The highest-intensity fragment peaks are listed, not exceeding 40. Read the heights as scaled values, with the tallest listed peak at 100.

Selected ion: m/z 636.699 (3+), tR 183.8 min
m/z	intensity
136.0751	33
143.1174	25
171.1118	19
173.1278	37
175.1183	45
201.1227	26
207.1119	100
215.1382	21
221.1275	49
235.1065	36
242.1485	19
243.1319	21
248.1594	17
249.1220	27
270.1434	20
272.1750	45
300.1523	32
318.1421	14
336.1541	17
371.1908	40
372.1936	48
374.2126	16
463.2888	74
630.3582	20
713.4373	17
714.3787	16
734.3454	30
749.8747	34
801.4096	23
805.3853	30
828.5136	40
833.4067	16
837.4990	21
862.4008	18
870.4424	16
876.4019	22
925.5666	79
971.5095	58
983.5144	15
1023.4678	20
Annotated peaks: y2 +TK = 248.1594, y8 = 828.5136, y9 +P = 925.5666, y9²⁺ = 463.2888, y13²⁺ = 713.4373, y15²⁺ +TF = 837.4990, b2 +SF = 235.1065, b3 +T = 336.1541, b8 = 983.5144, b3-H2O = 318.1421, a2 = 207.1119
First choice: SFTFITK(cam)TPPASVLITK, probability 0.35
Neutral mass: 1907.075 Da

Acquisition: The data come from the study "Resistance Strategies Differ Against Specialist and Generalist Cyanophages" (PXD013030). Sample details: organism: Synechococcus; treatment: cyanophage infection. Protease used: trypsin. Spectra were acquired by HCD fragmentation; the instrument was Q Exactive.